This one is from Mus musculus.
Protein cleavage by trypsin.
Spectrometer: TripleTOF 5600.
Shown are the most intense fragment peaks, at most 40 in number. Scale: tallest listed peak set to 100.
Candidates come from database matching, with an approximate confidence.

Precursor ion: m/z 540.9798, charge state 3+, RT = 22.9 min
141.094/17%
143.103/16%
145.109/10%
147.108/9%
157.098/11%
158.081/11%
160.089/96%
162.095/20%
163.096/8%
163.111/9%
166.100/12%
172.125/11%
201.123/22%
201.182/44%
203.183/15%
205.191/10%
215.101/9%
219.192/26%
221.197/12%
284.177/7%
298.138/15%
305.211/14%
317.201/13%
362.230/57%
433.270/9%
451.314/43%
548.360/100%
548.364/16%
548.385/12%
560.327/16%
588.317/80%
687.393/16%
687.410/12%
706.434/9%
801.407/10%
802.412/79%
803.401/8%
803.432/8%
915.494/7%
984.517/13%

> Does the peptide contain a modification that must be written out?
Yes, it is modified: an iTRAQ 8-plex tag on the N-terminus and an iTRAQ 8-plex tag on K10.

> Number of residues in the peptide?
10 residues long.

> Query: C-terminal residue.
K = lysine.

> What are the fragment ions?
305.211 = whole tag, 362.230 = b1+, 451.314 = y1+, 548.364 = y2+, 560.327 = a3+, 588.317 = b3+, 687.393 = b4+, 706.434 = y4+, 802.412 = b5+, 915.494 = b6+, 984.517 = b7-H2O+

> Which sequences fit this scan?
* (itraq8)-GPEVDISAPK(itraq8) (99%)

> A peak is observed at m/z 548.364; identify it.
m/z 548.364 is due to y2+, that is, the last 2 residues (PK), charge 1+.

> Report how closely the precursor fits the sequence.
We calculate m/z 540.9854, so the error is -10.4 ppm.

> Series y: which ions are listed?
y1, y2 and y4.